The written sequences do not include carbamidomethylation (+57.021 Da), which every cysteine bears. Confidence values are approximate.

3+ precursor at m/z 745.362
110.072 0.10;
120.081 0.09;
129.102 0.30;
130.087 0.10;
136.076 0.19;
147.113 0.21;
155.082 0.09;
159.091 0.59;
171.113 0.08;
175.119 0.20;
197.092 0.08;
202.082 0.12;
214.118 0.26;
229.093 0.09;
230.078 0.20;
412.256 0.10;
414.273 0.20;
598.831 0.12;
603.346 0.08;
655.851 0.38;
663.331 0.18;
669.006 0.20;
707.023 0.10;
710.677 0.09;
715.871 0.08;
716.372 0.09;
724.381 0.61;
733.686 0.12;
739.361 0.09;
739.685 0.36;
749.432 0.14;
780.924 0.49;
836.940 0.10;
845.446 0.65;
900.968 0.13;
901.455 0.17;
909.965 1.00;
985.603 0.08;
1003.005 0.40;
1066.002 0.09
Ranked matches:
- DNWEELHNRYQGGFLISR, probability 0.99
Calculated mass: 2233.0665 Da
Bonds covered: 10 of 17
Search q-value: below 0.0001
Species: Mus musculus
Residues whose order the peaks leave open: R9-Q11, G12-S17
Fragment ions: 110.072 -> immonium H | 120.081 -> immonium F | 136.076 -> immonium Y | 159.091 -> immonium W | 175.119 -> y(1) | 202.082 -> a(2) | 230.078 -> b(2) | 598.831 -> y(10)++ | 655.851 -> y(11)++ | 669.006 -> y(16)+++ | 707.023 -> y(17)+++ | 715.871 -> y(12)-NH3++ | 716.372 -> y(12)-NH3++ isotope | 724.381 -> y(12)++ | 739.361 -> parent-H2O+++ | 739.685 -> parent-NH3+++ | 749.432 -> y(7) | 780.924 -> y(13)++ | 836.940 -> y(14)-NH3++ | 845.446 -> y(14)++ | 900.968 -> y(15)-H2O++ | 901.455 -> y(15)-NH3++ | 909.965 -> y(15)++ | 1003.005 -> y(16)++

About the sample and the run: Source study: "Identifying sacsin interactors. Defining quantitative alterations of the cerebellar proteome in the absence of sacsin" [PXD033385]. Species in the dataset: Homo sapiens and Mus musculus. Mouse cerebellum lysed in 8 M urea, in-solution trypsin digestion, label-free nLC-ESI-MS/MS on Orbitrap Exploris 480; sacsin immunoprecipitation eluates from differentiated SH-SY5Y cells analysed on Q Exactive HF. Sample conditions: strain: C57BL/6; material: cerebellum; genotype: Sacs knockout; extract: whole tissue lysate (8 M urea); method: Orbitrap Exploris 480. Digest: trypsin. How were the ions fragmented? By HCD.